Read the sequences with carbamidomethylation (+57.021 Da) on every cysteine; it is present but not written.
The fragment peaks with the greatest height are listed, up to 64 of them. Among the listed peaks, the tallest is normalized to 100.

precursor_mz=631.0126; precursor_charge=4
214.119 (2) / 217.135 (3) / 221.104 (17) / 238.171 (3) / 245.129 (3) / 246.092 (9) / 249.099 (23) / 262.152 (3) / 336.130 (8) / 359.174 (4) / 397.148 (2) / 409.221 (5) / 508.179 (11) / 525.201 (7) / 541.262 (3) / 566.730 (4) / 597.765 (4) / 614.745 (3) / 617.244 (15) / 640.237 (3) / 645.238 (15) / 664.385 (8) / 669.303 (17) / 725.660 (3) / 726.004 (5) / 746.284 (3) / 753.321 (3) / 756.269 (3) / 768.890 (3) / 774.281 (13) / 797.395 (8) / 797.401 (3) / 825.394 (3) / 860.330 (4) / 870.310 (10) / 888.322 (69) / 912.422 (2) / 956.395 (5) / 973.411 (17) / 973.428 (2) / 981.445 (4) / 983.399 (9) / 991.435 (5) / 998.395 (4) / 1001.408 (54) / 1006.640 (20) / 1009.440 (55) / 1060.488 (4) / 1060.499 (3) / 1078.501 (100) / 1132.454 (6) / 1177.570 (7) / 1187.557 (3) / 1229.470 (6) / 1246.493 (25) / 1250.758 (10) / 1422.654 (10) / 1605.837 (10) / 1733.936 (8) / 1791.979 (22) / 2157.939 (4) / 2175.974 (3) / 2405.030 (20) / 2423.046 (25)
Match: (pyro)-QHSGDHENLMNVPS(ph)DKEMFSR (confidence 99%)
Error: +0.5 ppm
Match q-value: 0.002
Taxon: Homo sapiens
Observed mass: 2520.021 Da
Residues whose order the peaks leave open: Q1-H2, G4-D5, V12-S14, E17-M18, S20-R21
Peak annotations: y2+ +SR at 262.152; y3+ +F at 409.221; y5+ +EM at 669.303; y6+ +K at 797.395; y7+ +D at 912.422; b2+ +(pyro)-QH at 249.099; b3+ +S at 336.130; b5+ +GD at 508.179; b6+ +H at 645.238; b7+ +E at 774.281; b8+ +N at 888.322; b9+ +L at 1001.408; b10+ +M at 1132.454; b10++ at 566.730; b11+ +N at 1246.493; y8-H3PO4+ at 981.445; y9-H3PO4+ at 1078.501; y10-H3PO4+ at 1177.570; y12-H3PO4+ at 1422.654; y14-H3PO4++ at 825.394; b7-H2O+ at 756.269; b8-H2O+ at 870.310; b9-H2O+ at 983.399; b11-NH3+ at 1229.470; b11-H2O++ at 614.745; a2+ at 221.104; a6+ at 617.244; a7+ at 746.284; a8+ at 860.330; a9+ at 973.411; int. NV at 214.119; int. MN at 246.092; int. NLM at 359.174; int. HSGD at 397.148

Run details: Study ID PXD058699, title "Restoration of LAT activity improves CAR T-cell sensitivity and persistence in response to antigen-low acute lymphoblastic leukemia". Source species: Homo sapiens. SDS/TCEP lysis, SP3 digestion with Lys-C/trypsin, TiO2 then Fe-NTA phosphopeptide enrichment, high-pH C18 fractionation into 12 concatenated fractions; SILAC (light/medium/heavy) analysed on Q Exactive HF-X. Cleaved with trypsin. Instrument | Q Exactive HF-X. These are deconvoluted peaks, so an ion of higher charge, the precursor included, can appear at its 1+ m/z.